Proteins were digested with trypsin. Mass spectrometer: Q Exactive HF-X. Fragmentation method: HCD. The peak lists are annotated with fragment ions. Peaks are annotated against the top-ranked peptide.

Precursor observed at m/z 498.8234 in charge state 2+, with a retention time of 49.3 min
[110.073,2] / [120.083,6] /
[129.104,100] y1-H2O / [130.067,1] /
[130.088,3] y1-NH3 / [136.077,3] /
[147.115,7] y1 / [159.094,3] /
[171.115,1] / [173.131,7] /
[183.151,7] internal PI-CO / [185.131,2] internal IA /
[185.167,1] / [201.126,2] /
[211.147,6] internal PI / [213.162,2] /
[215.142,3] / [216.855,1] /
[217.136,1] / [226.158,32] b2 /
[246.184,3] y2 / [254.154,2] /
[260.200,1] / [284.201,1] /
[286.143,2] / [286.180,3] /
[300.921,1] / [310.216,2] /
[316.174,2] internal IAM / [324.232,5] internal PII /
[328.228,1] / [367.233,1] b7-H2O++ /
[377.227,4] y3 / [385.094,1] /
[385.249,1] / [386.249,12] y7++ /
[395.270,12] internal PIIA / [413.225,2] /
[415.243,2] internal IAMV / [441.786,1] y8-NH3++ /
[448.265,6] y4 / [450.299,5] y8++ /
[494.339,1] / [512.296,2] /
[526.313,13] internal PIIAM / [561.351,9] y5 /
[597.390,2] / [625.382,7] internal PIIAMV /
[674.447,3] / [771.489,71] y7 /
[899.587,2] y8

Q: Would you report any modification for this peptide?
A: None to report.

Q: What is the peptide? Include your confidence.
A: PKPIIAMVK (very high)

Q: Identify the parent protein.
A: 1,4-dihydroxy-2-naphthoyl-CoA synthase (menB, A0AB35FYJ3, Leuconostoc gelidum), residues 111 to 119 (other genes whose proteins hold it: 2).

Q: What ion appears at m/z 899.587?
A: mz=899.587; ion=y8; description=the last 8 residues (KPIIAMVK), charge 1+

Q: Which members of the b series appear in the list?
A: b2.

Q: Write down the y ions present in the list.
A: y1, y2, y3, y4, y5, y7 and y8.